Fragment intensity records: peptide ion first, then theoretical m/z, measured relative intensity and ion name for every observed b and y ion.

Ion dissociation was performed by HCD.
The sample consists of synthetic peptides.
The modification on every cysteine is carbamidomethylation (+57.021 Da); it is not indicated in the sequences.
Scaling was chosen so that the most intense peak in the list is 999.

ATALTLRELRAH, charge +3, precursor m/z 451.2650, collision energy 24
156.0768 Th, 40 "y1"
173.0921 Th, 140 "b2"
447.7670 Th, 20 "y7²⁺"
498.2909 Th, 140 "y8²⁺"
554.8329 Th, 260 "y9²⁺"
590.3515 Th, 999 "y10²⁺"
640.8753 Th, 220 "y11²⁺"

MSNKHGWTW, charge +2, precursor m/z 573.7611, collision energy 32
205.0972 Th, 909 "y1"
219.0798 Th, 210 "b2"
306.1448 Th, 999 "y2"
333.1227 Th, 50 "b3"
421.1923 Th, 130 "b7²⁺"
461.2177 Th, 80 "b4"
464.7249 Th, 130 "y7²⁺"
471.7162 Th, 300 "b8²⁺"
492.2242 Th, 60 "y3"
508.2408 Th, 500 "y8²⁺"
598.2766 Th, 70 "b5"
655.2980 Th, 250 "b6"
686.3045 Th, 320 "y5"
814.3995 Th, 230 "y6"
841.3774 Th, 470 "b7"
928.4424 Th, 240 "y7"
942.4250 Th, 280 "b8"
1015.4744 Th, 460 "y8"

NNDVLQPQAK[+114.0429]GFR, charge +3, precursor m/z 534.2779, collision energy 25
175.1190 Th, 20 "y1"
229.0931 Th, 150 "b2"
311.1770 Th, 10 "y4²⁺"
322.1874 Th, 10 "y2"
344.1201 Th, 160 "b3"
346.6956 Th, 30 "y5²⁺"
379.2088 Th, 100 "y3"
443.1885 Th, 110 "b4"
459.2512 Th, 999 "y7²⁺"
523.2805 Th, 200 "y8²⁺"
556.2725 Th, 60 "b5"
579.8226 Th, 200 "y9²⁺"
621.3467 Th, 70 "y4"
629.3568 Th, 130 "y10²⁺"
684.3311 Th, 50 "b6"
686.8702 Th, 170 "y11²⁺"
692.3839 Th, 150 "y5"
743.8917 Th, 50 "y12²⁺"
820.4424 Th, 30 "y6"
917.4952 Th, 599 "y7"
1045.5537 Th, 40 "y8"
1158.6378 Th, 10 "y9"

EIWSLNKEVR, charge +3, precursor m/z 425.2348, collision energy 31
175.1190 Th, 130 "y1"
266.1661 Th, 40 "y4²⁺"
274.1874 Th, 340 "y2"
323.1876 Th, 200 "y5²⁺"
379.7296 Th, 210 "y6²⁺"
403.2299 Th, 230 "y3"
423.2456 Th, 999 "y7²⁺"
516.2853 Th, 519 "y8²⁺"
531.3250 Th, 200 "y4"
645.3679 Th, 450 "y5"
758.4519 Th, 170 "y6"
845.4839 Th, 250 "y7"

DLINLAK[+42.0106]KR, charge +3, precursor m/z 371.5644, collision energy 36
175.1190 Th, 340 "y1"
229.1183 Th, 60 "b2"
237.1634 Th, 40 "y3²⁺"
272.6819 Th, 130 "y4²⁺"
303.2139 Th, 120 "y2"
329.2239 Th, 120 "y5²⁺"
386.2454 Th, 110 "y6²⁺"
442.7874 Th, 30 "y7²⁺"
473.3195 Th, 310 "y3"
544.3566 Th, 999 "y4"
657.4406 Th, 500 "y5"
771.4835 Th, 480 "y6"

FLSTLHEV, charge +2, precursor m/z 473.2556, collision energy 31
118.0863 Th, 30 "y1"
247.1288 Th, 200 "y2"
261.1598 Th, 270 "b2"
384.1878 Th, 899 "y3"
497.2718 Th, 160 "y4"
598.3195 Th, 100 "y5"
685.3515 Th, 999 "y6"
798.4356 Th, 160 "y7"

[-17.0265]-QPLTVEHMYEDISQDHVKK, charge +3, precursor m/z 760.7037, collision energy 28
147.1128 Th, 539 "y1"
209.0921 Th, 290 "b2"
256.1712 Th, 200 "y4²⁺"
275.2078 Th, 340 "y2"
374.2762 Th, 150 "y3"
377.7140 Th, 60 "y6²⁺"
394.7005 Th, 60 "b7²⁺"
421.2299 Th, 360 "y7²⁺"
423.2238 Th, 529 "b4"
477.7720 Th, 500 "y8²⁺"
511.3351 Th, 300 "y4"
522.2922 Th, 140 "b5"
535.2855 Th, 170 "y9²⁺"
599.8068 Th, 60 "y10²⁺"
606.2737 Th, 100 "b10²⁺"
626.3621 Th, 240 "y5"
651.3348 Th, 80 "b6"
681.3384 Th, 80 "y11²⁺"
720.3292 Th, 40 "b12²⁺"
746.8586 Th, 210 "y12²⁺"
763.8452 Th, 60 "b13²⁺"
788.3937 Th, 240 "b7"
815.3881 Th, 460 "y13²⁺"
841.4526 Th, 999 "y7"
879.9094 Th, 619 "y14²⁺"
919.4342 Th, 350 "b8"
929.4436 Th, 480 "y15²⁺"
953.9174 Th, 210 "b16²⁺"
979.9675 Th, 370 "y16²⁺"
1003.4517 Th, 180 "b17²⁺"
1036.5095 Th, 200 "y17²⁺"
1067.4991 Th, 270 "b18²⁺"
1069.5636 Th, 210 "y9"
1082.4976 Th, 230 "b9"
1198.6062 Th, 120 "y10"
1211.5402 Th, 150 "b10"
1326.5671 Th, 749 "b11"
1361.6696 Th, 80 "y11"
1439.6511 Th, 110 "b12"

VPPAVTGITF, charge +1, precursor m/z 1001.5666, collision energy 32
197.1284 Th, 270 "b2"
267.1339 Th, 80 "y2"
294.1812 Th, 90 "b3"
365.2183 Th, 999 "b4"
464.2867 Th, 420 "b5"
565.3344 Th, 130 "b6"
622.3559 Th, 220 "b7"
637.3555 Th, 20 "y6"
735.4399 Th, 460 "b8"
805.4454 Th, 110 "y8"
836.4876 Th, 100 "b9"
902.4982 Th, 799 "y9"